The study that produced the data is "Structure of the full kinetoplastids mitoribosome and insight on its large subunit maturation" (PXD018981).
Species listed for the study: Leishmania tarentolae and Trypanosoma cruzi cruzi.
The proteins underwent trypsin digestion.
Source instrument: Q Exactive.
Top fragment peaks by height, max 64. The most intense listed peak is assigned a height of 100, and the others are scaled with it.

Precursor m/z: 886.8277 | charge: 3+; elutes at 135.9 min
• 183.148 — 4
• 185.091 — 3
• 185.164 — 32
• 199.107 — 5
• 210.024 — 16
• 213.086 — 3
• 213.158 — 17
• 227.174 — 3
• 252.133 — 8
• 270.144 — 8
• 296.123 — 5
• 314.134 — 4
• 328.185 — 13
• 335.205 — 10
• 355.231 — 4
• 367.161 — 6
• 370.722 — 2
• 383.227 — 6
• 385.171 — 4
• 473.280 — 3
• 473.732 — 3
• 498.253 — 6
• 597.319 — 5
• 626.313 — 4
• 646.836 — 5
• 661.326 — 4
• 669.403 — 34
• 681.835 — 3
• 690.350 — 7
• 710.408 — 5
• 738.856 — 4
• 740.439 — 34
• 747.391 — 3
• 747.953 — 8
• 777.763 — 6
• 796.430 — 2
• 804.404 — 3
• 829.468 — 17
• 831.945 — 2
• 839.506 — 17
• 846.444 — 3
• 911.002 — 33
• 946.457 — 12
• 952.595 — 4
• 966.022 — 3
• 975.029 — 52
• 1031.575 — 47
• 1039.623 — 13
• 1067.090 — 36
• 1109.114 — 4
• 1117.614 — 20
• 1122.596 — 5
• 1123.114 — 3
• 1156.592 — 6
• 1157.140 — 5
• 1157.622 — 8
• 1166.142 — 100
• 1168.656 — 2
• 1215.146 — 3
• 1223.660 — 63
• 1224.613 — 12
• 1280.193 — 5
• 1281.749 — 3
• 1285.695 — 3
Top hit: VLDPTALQYYGRLESLVAPVQAVR, 99%
Modified residues: none | Molecular formula: C121H196N32O35 | Theoretical neutral mass: 2657.4541 Da | Precursor mass error: +2.7 ppm | Intensity explained: 83% | Bonds covered: 18 of 23 | Observed mass: 2657.461 Da
Assigned peaks: 185.091 internal DP-28, 185.164 a2, 199.107 internal PT, 213.086 internal DP, 213.158 b2, 252.133 internal PTA-18, 270.144 internal PTA, 296.123 internal DPT-18, 314.134 internal DPT, 328.185 b3, 335.205 y6^2, 370.722 y7^2, 383.227 internal PTAL, 385.171 internal DPTA, 473.280 y4, 597.319 b6, 669.403 y6, 710.408 b7, 740.439 y7, 777.763 y21^3, 829.468 y15^2, 839.506 y8, 911.002 y16^2, 952.595 y9, 966.022 y17-18^2, 975.029 y17^2, 1031.575 y18^2, 1039.623 y10, 1067.090 y19^2, 1109.114 y20-17^2, 1117.614 y20^2, 1157.140 y21-18^2, 1157.622 b21^2, 1166.142 y21^2, 1168.656 y11, 1215.146 y22-17^2, 1223.660 y22^2, 1280.193 y23^2, 1281.749 y12